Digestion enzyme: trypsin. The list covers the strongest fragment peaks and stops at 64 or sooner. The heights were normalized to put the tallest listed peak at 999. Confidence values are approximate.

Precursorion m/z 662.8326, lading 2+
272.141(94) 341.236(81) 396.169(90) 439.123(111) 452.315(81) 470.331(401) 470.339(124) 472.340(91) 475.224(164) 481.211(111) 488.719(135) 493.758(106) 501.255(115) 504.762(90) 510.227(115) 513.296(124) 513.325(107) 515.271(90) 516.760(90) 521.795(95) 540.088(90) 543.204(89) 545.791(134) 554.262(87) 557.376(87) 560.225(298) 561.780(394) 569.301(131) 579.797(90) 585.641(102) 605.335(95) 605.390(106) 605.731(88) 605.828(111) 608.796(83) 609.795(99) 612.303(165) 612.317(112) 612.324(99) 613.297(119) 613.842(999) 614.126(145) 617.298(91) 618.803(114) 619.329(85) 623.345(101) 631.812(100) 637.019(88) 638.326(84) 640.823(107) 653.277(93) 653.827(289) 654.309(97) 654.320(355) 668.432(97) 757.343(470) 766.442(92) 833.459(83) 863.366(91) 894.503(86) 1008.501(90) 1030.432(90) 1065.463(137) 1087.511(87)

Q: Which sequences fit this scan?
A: TTNNEKS[Phospho]PIIK, probability 99%

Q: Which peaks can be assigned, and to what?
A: 470.331 (y4+), 1008.501 (y8+), 504.762 (y8++), 561.780 (y9++), 612.303 (y10++), 560.225 (b5+), 1065.463 (b9+), 619.329 (y5-H2O+), 543.204 (b5-NH3+), 757.343 (b7-H3PO4+), 613.842 (precursor-H3PO4++), 653.827 (precursor-H2O++), 654.320 (precursor-NH3++)